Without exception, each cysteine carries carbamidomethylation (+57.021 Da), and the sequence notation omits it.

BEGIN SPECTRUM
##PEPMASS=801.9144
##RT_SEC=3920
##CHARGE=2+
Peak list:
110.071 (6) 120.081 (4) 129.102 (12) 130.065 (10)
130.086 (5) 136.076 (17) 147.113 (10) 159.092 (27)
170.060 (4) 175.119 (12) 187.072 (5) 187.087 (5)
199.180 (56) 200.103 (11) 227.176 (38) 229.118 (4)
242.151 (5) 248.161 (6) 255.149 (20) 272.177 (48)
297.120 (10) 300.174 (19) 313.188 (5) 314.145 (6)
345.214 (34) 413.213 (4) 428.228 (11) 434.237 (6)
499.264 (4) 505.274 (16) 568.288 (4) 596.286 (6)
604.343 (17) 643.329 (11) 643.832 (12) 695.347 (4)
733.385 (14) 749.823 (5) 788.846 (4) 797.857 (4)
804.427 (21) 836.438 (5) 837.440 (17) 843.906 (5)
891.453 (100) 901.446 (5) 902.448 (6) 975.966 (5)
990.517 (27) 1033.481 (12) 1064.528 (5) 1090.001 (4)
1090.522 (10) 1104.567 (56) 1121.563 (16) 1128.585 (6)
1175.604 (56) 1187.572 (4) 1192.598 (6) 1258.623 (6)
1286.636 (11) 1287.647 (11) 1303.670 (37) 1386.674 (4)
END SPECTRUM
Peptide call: WLQANVSAEVAASTR 99%
Modified residues: none; Chemical formula: C69H111N21O23; Calculated mass: 1601.8162 Da; Precursor error: -1.2 ppm; Backbone bonds with an ion: 11 of 14; Protein: Triosephosphate isomerase, cytosolic (LOC101260332, A0A3Q7FZI5); Residues: 192-206; Species: Solanum lycopersicum
Marked peaks: {"159.092": "immonium W", "175.119": "y1", "200.103": "int(QA)", "229.118": "int(EV)", "242.151": "int(LQ)", "272.177": "a2", "300.174": "b2", "313.188": "int(LQA)", "314.145": "int(QAN)", "413.213": "int(QANV)", "428.228": "b3", "434.237": "y4", "499.264": "b4", "505.274": "y5", "596.286": "b5-17", "604.343": "y6", "643.329": "y13-18(2+)", "643.832": "y13-18(2+) isotope", "695.347": "b6-17", "733.385": "y7", "804.427": "y8", "891.453": "y9", "990.517": "y10", "1104.567": "y11", "1175.604": "y12", "1286.636": "y13-17", "1287.647": "y13-17 isotope", "1303.670": "y13"}
Likely also present: IIIDTYGGWGAHGGGAFSGKDPTK, charge 3, m/z 802.40; its peaks: y1 147.113, b2 227.176, y2 248.161, y3 345.214, y12 1121.563, y13 1258.623, y15 1386.674

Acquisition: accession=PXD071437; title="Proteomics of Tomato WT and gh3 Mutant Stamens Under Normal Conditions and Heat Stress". Species: Solanum lycopersicum. Sample conditions: strain: Micro-Tom; material: stamens from 10 mm floral buds. Proteins were cut into peptides with trypsin. Instrument = Q Exactive.